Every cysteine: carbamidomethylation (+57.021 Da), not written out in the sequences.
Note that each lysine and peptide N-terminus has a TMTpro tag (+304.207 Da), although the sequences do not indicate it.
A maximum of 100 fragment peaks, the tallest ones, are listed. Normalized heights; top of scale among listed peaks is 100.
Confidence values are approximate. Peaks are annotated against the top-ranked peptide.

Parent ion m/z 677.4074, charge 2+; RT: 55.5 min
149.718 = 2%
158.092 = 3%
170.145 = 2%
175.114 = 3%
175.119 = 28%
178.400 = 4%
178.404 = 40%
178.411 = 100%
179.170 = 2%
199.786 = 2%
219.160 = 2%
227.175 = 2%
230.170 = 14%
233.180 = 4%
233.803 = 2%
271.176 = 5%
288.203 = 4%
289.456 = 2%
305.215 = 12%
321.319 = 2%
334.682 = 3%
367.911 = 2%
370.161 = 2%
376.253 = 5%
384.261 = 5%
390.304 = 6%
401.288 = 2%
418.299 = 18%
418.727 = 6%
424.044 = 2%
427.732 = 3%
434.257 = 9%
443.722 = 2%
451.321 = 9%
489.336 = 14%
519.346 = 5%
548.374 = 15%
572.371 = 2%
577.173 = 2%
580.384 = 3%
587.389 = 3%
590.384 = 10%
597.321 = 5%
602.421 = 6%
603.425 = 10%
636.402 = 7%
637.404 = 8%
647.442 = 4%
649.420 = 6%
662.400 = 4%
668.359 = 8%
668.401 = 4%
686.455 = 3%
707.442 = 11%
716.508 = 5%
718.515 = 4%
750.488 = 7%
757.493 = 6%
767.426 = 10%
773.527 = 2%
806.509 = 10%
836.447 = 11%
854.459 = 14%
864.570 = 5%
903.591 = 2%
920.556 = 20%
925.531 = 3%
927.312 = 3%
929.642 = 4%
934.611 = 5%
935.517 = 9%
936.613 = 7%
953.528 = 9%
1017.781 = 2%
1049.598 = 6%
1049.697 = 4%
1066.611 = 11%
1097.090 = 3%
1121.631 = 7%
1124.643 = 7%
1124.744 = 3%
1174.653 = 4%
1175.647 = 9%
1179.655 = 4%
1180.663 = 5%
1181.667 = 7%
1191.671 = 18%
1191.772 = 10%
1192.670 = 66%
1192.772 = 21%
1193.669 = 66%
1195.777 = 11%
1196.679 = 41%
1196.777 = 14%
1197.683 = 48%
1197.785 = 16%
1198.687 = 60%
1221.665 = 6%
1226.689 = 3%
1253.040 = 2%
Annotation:
y1-NH3: 158.092
y1: 175.119
y2-NH3: 271.176
y2: 288.203
intact tag: 305.215
y3-NH3: 384.261
y3: 401.288
b1: 434.257
y5: 587.389
b2: 597.321
b3: 668.359
parent-H2O++: 668.401
y6: 686.455
y7: 757.493
b4: 767.426
b5-H2O: 836.447
b5: 854.459
y8: 920.556
a6: 925.531
b6-H2O: 935.517
b6: 953.528
b7: 1066.611
Assignment: EYAVSVLLR, probability 99%
Modifications: only the fixed ones
Precursor mass error: +1.0 ppm
Explained intensity: 18%
Bond coverage: 8 of 8
Organism: Bos taurus
Observed mass: 1352.800 Da
Order taken from the database: none

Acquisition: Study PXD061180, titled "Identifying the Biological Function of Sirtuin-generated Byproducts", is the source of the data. Material from Homo sapiens was analysed. Experimental condition: strain: HCT116; material: cell lysate; extract: soluble fraction after 48-58 °C heat gradient; multiplexed treatments: water control, O-acetyl-ADP-ribose, ADP-ribose, nicotinamide, NAD, AMP (1 mM each). Enzyme: trypsin. Instrument: Orbitrap Fusion Lumos, HCD.